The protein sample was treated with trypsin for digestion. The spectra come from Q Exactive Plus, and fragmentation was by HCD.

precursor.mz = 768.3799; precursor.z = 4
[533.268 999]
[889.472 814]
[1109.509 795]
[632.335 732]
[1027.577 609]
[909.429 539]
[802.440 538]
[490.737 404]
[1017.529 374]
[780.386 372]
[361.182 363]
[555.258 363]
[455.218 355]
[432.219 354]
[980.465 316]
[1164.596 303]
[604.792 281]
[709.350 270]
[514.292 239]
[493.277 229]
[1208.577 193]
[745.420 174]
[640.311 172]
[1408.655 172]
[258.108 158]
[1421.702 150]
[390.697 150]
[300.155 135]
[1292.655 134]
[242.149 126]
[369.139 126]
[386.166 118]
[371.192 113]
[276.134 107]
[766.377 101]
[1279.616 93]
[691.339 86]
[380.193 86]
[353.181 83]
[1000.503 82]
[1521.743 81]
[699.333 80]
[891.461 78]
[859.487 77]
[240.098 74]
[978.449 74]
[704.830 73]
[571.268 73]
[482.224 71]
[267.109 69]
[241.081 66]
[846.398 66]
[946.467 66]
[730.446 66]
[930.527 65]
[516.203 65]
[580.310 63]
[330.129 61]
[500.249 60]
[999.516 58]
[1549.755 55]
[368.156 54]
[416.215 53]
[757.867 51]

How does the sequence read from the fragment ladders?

Neutral precursor mass: 3069.490 Da, from m/z 768.3799 at charge 4+.

y series, C-terminal residue first, counted from water plus a proton (19.018):
y(n) 361.182: +342.164 = a gap that could be R + W
y(n) 432.219: +71.037 = A
y(n) 533.268: +101.049 = T
y(n) 632.335: +99.067 = V
y(n) 745.420: +113.085 = L/I
y(n) 802.440: +57.020 = G
y(n) 889.472: +87.032 = S
y(n) 1017.529: +128.057 = Q
y(n) 1164.596: +147.067 = F
y(n) 1292.655: +128.059 = Q
y(n) 1421.702: +129.047 = E
y(n) 1549.755: +128.053 = Q
From the final y ion to the full peptide (MH+): 1520.74 = an open gap

With a proton (1.007) as the starting point, the b ladder from the N-terminus reads:
b2 267.109: +266.102 = a gap that could be E + H
b3 380.193: +113.084 = L/I
b4 493.277: +113.084 = L/I
b5 580.310: +87.033 = S
b6 709.350: +129.040 = E
b7 780.386: +71.036 = A
b8 909.429: +129.043 = E
b9 980.465: +71.036 = A
b10 1109.509: +129.044 = E
b11 1208.577: +99.068 = V
b12 1279.616: +71.039 = A
b13 1408.655: +129.039 = E
b14 1521.743: +113.088 = L/I

Reading, N- to C-terminus: (266.102 Da)LLSEAEAEVAELQEQFQSGLVTA(342.164 Da) (unresolved stretches are given as masses). I and L are not distinguished.

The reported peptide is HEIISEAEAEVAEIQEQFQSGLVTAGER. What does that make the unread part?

HE accounts for the 266.102 gap (calc. 266.102).
GER accounts for the 342.164 gap (calc. 342.165).
Total: 3069.489 Da calculated, 3069.490 Da from the precursor.

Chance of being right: 99%
Assignments:
* 240.098 = internal-QE-H2O
* 242.149 = internal-IQ
* 258.108 = internal-QE
* 267.109 = b2
* 276.134 = internal-QF
* 300.155 = internal-AEV
* 330.129 = internal-EAE
* 353.181 = internal-EIQ-H2O
* 361.182 = y3
* 368.156 = internal-QEQ-H2O
* 371.192 = internal-EIQ
* 380.193 = b3
* 386.166 = internal-QEQ
* 390.697 = b7^2+
* 432.219 = y4
* 455.218 = b8^2+
* 490.737 = b9^2+
* 493.277 = b4
* 533.268 = y5
* 555.258 = b10^2+
* 580.310 = b5
* 604.792 = b11^2+
* 632.335 = y6
* 640.311 = b12^2+
* 691.339 = b6-H2O
* 704.830 = b13^2+
* 709.350 = b6
* 745.420 = y7
* 766.377 = y14-H2O^2+
* 780.386 = b7
* 802.440 = y8
* 889.472 = y9
* 909.429 = b8
* 980.465 = b9
* 999.516 = y10-H2O
* 1000.503 = y10-NH3
* 1017.529 = y10
* 1109.509 = b10
* 1164.596 = y11
* 1208.577 = b11
* 1279.616 = b12
* 1292.655 = y12
* 1408.655 = b13
* 1421.702 = y13
* 1521.743 = b14
* 1549.755 = y14